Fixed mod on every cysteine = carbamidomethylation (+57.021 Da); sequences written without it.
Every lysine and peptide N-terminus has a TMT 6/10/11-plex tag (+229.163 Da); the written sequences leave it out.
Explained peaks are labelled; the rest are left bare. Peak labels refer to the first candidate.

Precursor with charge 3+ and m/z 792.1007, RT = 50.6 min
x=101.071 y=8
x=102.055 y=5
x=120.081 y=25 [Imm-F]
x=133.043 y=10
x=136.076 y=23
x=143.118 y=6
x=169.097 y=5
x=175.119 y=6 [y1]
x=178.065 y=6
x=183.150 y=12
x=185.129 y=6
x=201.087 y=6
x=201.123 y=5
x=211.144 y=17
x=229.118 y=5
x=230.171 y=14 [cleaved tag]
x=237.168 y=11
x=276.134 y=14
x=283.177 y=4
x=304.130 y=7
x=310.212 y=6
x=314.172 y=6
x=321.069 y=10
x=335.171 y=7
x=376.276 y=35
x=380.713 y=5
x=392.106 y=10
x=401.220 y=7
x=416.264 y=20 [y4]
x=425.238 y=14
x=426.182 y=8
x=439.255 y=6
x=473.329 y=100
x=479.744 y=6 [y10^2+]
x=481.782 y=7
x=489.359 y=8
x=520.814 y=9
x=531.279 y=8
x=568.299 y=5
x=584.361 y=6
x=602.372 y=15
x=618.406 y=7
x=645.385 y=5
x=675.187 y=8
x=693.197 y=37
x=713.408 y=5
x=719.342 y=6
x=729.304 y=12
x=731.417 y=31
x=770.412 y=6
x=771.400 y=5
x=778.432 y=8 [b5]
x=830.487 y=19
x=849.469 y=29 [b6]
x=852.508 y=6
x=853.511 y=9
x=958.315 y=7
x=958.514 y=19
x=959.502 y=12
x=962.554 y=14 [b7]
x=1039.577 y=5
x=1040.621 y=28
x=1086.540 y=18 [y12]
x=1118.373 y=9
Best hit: SNFSLAILNVGAPAAGMN[+0.9840]AAVR
P(correct): 85%
Alternative assignments: none found
Modified residues: deamidation on N18 | Precursor mass error: +5.3 ppm | Explained intensity: 18% | Cleavages seen: 7 of 21 | Protein match: ATP-dependent 6-phosphofructokinase, liver type (Pfkl, P30835) | Organism: Rattus norvegicus | Order not fixed by the main ion series: S1-L5, L8-V10, G11-A12, P13-N18, A19-V21

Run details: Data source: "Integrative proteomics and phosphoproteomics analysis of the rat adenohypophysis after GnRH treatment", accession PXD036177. The sample material stems from Rattus norvegicus. The sample: material: adenohypophysis; multiplexed conditions: negative control and GnRH (gonadorelin) treated. The proteins underwent trypsin digestion. Mass spectrometer: Q Exactive HF. Fragmentation method: HCD.